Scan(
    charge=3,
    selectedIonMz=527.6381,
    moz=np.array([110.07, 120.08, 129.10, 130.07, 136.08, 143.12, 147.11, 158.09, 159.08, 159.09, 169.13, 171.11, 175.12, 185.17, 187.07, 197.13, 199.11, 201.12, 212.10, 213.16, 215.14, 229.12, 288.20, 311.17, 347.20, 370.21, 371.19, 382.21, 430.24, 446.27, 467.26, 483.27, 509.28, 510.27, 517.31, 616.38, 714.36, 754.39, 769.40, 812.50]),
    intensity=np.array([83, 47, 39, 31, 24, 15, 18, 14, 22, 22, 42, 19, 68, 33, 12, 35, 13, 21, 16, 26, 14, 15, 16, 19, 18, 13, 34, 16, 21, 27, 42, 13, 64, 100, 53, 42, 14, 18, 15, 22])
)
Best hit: IVEELGGAPVVAVATR 0.90
Formula: C70H121N19O22
Calculated mass: 1579.8934 Da
Share of listed intensity explained: 27%
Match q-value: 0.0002
Organism: Streptomyces rimosus
Observed mass: 1579.892 Da
Order taken from the database: I1-V2, E3-A8, P9-V10, A14-T15
Fragment ions: 175.12 = y1; 517.31 = y5; 616.38 = y6; 185.17 = a2; 446.27 = y4; 213.16 = b2; 812.50 = y8; 347.20 = y3; 769.40 = b8; 158.09 = y1-NH3

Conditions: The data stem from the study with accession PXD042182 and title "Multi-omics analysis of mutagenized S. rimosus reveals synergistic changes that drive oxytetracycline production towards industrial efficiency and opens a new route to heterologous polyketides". The specimen is from Streptomyces rimosus subsp. rimosus. Experimental condition: material: cells. Proteins were cut into peptides with trypsin. Spectrometer: Q Exactive HF. Where isotope peaks gave a fragment's charge, it was converted to its singly charged m/z.